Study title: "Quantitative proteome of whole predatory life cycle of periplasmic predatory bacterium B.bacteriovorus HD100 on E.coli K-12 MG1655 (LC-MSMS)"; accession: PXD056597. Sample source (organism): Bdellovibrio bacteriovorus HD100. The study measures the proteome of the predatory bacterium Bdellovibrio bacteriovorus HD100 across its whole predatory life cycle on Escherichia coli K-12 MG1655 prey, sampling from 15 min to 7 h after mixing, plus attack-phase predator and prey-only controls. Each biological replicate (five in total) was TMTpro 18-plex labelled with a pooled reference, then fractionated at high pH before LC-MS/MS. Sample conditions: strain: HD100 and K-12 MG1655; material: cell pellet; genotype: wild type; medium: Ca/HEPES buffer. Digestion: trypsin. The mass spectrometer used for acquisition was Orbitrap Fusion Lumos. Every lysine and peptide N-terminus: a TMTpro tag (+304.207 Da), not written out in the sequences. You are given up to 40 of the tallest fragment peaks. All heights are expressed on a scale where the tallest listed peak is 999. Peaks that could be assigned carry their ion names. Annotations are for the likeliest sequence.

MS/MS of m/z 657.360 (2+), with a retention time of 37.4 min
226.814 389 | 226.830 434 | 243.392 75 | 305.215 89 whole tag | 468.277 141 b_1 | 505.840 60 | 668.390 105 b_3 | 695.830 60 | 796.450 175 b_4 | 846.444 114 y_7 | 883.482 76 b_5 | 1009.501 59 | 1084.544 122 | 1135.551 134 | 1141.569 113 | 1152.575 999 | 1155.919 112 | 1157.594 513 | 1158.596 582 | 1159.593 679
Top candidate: YSIQSQQR 90%
Elemental formula: C50[13C]7H93N15[15N]2O18
Matched intensity: 14%
Bonds covered: 4 of 7
From protein: AtoB protein (atoB, Q6MQQ6)
Protein positions: 179-186
Protein's organism: Bdellovibrio bacteriovorus
Precursor neutral mass: 1312.705 Da
Residues the ladder does not order: S2-I3, Q6-R8